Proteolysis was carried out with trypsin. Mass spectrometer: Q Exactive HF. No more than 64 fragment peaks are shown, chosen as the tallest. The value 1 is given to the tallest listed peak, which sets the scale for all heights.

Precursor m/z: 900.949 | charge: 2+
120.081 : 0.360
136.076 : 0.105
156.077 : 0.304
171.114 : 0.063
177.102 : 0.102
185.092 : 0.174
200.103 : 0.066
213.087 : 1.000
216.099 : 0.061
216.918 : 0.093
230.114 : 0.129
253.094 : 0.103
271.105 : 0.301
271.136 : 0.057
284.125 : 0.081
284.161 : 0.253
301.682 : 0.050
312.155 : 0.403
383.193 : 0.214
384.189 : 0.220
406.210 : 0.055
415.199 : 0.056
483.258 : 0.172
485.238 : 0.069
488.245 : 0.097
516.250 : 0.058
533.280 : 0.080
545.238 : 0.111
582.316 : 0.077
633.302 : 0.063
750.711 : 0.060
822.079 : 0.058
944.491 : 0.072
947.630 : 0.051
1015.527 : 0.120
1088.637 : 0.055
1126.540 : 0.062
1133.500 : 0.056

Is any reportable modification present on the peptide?
No reportable modification.

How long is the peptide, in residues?
It contains 17 residues.

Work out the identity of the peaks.
312.155 = int(PDV); 120.081 = immonium F; 156.077 = y1; 271.105 = y2; 384.189 = y3; 383.193 = int(PDVA); 483.258 = y4; 1015.527 = y9; 253.094 = y2-H2O; 177.102 = a2; 944.491 = y8; 516.250 = b5

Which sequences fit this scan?
  GFPDVAAQATNFVVIDH, 0.99